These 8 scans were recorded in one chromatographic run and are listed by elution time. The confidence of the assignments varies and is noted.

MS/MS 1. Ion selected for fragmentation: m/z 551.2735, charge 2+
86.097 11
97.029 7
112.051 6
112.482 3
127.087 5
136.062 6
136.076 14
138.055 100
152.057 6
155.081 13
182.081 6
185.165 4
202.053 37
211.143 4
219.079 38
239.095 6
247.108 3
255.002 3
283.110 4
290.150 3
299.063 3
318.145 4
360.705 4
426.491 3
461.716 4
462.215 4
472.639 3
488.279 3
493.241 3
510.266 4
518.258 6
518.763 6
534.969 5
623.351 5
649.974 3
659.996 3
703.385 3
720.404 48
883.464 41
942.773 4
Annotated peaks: none made
Candidates: unknown
Observed mass: 1100.532 Da

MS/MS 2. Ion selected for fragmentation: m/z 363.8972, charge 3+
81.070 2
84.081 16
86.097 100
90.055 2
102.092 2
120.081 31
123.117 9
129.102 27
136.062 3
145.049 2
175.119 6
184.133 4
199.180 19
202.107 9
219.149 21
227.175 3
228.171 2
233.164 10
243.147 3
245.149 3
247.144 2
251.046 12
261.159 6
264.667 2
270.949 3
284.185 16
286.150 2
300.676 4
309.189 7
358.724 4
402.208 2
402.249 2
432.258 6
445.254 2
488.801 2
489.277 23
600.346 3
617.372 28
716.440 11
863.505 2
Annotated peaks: y1 +R (175.119), y3 +VQ (402.249), y4 +S (489.277), y5 +K (617.372), y5++ (309.189), y6 +V (716.440), y6++ (358.724), y7 +F (863.505), y7++ (432.258), y8++ +I (488.801), b2 +II (227.175), y2-NH3 (286.150), y5-NH3 (600.346), y5-NH3++ (300.676), a2 (199.180), int(FV-CO) (219.149), int(VK) (228.171), int(IF-CO) (233.164), int(FV) (247.144), int(IF) (261.159), imm K-NH3 (84.081), imm L/I (86.097), imm F (120.081)
Candidates: {"IIFVKSVQR": "99%"}
Backbone bonds with an ion: 7 of 8 | Observed mass: 1088.670 Da

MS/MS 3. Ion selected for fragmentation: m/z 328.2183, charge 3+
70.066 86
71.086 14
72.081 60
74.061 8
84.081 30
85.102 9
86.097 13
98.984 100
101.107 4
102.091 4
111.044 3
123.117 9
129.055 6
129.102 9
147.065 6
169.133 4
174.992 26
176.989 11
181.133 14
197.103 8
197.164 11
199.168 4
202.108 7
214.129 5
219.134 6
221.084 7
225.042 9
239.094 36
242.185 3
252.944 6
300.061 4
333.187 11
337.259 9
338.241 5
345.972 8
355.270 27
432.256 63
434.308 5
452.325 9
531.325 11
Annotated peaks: y2 +TV (219.134), y4 +GR (432.256), y5 +V (531.325), b2 +KL (242.185), b3 +L (355.270), b4 +P (452.325), b3-H2O (337.259), b3-NH3 (338.241), b3-H2O++ (169.133), b4-H2O (434.308), a1 (101.107), int(GR) (214.129), imm P (70.066), imm V (72.081), imm T (74.061), imm K-NH3 (84.081), imm L/I (86.097)
Candidates: {"KLLPVGRTV": "99%"}
Backbone bonds with an ion: 5 of 8 | Observed mass: 981.633 Da

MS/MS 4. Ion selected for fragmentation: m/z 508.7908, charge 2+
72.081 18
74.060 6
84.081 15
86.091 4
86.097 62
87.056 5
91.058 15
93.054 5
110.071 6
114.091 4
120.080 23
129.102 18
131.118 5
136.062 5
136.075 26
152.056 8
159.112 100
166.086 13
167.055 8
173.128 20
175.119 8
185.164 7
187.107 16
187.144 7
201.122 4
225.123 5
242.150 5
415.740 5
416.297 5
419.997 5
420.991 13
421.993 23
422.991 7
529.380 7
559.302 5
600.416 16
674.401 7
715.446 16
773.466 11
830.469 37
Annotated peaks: y3 +RKL (416.297), y4 +I (529.380), y5 +A (600.416), y6 +D (715.446), y7 +D (830.469), y7++ (415.740), b2 +SV (187.107), y1-H2O (114.091), a2 (159.112), imm V (72.081), imm K-NH3 (84.081), imm L/I (86.097)
Candidates: {"SVDDAIRKL": "99%"}
Backbone bonds with an ion: 5 of 8 | Observed mass: 1015.567 Da

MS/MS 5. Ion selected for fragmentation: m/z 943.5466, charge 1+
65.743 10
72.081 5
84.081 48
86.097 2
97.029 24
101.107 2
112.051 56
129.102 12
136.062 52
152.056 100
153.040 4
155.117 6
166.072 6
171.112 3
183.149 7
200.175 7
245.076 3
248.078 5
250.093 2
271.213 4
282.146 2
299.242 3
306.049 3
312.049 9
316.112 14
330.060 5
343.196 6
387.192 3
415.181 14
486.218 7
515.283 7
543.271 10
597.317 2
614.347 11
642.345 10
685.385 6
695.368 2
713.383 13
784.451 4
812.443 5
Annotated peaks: b3 +KVD (343.196), b5 +EA (543.271), b6 +V (642.345), b7 +A (713.383), b8 +V (812.443), b7-H2O (695.368), a1 (101.107), a2 (200.175), a5 (515.283), a6 (614.347), a7 (685.385), a8 (784.451), imm V (72.081), imm K-NH3 (84.081), imm L/I (86.097)
Candidates: {"KVDEAVAVL": "85%"}
Backbone bonds with an ion: 5 of 8 | Observed mass: 942.539 Da

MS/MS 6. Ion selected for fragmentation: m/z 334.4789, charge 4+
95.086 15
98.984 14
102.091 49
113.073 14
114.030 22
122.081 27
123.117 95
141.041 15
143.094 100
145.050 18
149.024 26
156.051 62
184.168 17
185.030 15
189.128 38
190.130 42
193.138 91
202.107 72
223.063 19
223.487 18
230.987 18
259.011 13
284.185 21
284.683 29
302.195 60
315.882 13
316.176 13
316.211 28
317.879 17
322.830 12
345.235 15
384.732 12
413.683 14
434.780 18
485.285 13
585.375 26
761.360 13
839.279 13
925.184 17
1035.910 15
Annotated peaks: none made
Candidates: no peptide assigned
Observed mass: 1333.886 Da

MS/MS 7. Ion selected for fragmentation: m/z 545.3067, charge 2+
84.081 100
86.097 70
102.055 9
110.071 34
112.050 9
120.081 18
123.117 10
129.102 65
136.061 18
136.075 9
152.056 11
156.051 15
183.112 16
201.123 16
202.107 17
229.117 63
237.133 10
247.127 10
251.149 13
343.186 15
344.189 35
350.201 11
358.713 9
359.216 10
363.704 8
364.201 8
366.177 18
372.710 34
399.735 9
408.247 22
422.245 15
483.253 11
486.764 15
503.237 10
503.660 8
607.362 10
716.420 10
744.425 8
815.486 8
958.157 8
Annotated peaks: y2 +EV (247.127), y4 +HV (483.253), b5 (607.362), b6 +H (744.425), b6++ (372.710), b7++ +V (422.245), b8++ +E (486.764), y2-H2O (229.117), b6-H2O++ (363.704), b6-NH3++ (364.201), a6 (716.420), int(LDH) (366.177), int(DHLH) (503.237), imm K-NH3 (84.081), imm L/I (86.097), imm E (102.055), imm H (110.071)
Candidates: {"KLDHLHVEV": "95%"}
Backbone bonds with an ion: 4 of 8 | Observed mass: 1088.599 Da

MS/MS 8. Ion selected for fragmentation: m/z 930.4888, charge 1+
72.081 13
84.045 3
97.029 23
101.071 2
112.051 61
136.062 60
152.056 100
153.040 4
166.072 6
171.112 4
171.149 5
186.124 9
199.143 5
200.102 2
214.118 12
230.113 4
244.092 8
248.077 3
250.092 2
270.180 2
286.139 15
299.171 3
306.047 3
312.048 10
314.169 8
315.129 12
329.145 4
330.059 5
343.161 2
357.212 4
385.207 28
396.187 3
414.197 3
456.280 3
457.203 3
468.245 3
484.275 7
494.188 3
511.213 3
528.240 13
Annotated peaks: b2 +NV (214.118), b3 +D (329.145), b4 +Q (457.203), b5 +A (528.240), y5-H2O (456.280), b5-NH3 (511.213), a2 (186.124), imm V (72.081), imm Q-NH3 (84.045), imm Q (101.071)
Candidates: {"NVDQAVATL": "90%"}
Backbone bonds with an ion: 4 of 8 | Observed mass: 929.482 Da

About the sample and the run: Sample from Homo sapiens. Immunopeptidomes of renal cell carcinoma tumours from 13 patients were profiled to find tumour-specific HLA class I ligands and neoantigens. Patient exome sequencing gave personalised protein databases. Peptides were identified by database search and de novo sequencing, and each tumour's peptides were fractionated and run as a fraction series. These are peptides measured without any protease digest. Tandem mass spectra were obtained on Q Exactive HF.